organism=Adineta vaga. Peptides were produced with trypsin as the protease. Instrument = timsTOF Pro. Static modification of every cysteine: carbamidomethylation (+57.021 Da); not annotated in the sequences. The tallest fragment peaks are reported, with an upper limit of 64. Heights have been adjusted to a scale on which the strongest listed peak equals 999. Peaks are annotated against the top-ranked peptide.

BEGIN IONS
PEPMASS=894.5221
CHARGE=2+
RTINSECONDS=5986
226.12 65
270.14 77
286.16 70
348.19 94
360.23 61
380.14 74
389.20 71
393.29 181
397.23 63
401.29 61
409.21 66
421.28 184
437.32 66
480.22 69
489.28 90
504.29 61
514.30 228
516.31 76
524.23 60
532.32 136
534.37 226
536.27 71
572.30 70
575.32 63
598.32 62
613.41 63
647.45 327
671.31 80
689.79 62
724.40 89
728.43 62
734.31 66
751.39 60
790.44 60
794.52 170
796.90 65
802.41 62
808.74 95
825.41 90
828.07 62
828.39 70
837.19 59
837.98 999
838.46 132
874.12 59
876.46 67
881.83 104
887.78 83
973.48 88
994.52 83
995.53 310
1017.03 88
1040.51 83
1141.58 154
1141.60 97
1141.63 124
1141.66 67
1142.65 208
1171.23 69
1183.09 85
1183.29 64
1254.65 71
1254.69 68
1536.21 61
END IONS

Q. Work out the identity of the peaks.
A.
y3 401.29
y4 516.31
y8 994.52
y9 1141.60
y10 1254.69
y14++ 837.98
b4 421.28
b5 534.37
b6 647.45
b7 794.52
a4 393.29
internal-FDIL 489.28

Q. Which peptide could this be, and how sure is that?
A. LPPIILFTTEFDILR
Match probability: 99%
Alternative assignments: none in contention

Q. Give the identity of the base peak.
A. m/z 837.98 corresponds to y14++, i.e. the last 14 residues (PPIILFTTEFDILR), charge 2+.